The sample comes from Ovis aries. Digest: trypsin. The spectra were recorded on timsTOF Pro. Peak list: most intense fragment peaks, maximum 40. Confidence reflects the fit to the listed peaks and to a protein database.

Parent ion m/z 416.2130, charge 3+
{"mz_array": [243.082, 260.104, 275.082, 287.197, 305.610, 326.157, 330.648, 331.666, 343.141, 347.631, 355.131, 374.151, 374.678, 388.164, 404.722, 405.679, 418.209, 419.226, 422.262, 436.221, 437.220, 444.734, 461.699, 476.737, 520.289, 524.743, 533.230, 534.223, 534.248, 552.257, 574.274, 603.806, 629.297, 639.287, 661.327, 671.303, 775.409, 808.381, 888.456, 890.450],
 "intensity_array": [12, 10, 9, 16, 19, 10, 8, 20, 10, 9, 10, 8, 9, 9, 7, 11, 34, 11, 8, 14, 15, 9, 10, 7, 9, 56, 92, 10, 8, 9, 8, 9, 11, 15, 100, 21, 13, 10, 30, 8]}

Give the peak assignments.
418.209 y3; 533.230 y4; 661.327 y5; 888.456 y7; 444.734 y7(2+); 524.743 y8(2+); 574.274 y9(2+); 436.221 y7-NH3(2+); 275.082 int. C(+57.02)N; 374.151 int. VC(+57.02)N; 388.164 int. C(+57.02)NI

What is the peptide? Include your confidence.
* VVC(+57.02)NIKDNER: 0.99

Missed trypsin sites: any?
No cut occurred after K6, so the count is 1.

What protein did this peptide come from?
Thioredoxin reductase 1, cytoplasmic (JEQ12_014746, A0A836D836), residues 842 to 851 (shared; other genes: 1).

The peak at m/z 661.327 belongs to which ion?
The ion y5 accounts for m/z 661.327: the last 5 residues (KDNER), charge 1+.